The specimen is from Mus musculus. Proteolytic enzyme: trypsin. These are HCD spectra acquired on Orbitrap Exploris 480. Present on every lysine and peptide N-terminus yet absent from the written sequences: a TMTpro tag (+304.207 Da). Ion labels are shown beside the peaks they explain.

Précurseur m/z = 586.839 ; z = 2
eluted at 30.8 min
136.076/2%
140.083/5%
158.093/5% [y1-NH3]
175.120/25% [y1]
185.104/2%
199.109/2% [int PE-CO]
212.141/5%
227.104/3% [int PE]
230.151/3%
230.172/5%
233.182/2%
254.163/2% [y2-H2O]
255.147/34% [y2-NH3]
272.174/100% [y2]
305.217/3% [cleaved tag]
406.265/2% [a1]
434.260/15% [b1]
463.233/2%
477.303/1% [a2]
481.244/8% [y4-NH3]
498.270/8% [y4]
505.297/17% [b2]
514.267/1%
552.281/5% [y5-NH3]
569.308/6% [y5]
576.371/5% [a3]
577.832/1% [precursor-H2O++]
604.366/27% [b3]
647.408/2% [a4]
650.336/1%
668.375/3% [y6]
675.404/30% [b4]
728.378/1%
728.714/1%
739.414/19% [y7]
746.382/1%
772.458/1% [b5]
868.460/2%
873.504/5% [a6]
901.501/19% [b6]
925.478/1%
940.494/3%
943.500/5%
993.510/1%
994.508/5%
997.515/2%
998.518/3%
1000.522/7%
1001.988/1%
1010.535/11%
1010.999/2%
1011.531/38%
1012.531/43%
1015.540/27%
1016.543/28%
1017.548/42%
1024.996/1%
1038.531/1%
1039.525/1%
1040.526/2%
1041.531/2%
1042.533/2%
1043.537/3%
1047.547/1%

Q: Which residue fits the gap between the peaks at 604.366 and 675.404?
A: A residue mass of 71.037, that of alanine (A), matches the observed gap of 71.038.

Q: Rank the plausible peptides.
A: EAVAPEPR
Assignment confidence: secure, 99%
Lower-ranked matches: n/a

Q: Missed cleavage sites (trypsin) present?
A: None were missed.

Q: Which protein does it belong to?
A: Islet cell autoantigen 1 (Ica1, P97411), residues 291 to 298.

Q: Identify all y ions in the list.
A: y1, y2, y4, y5, y6 and y7.

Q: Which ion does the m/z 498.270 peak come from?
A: Ion: y4. m/z: 498.270. Corresponds to the last 4 residues (PEPR), charge 1+.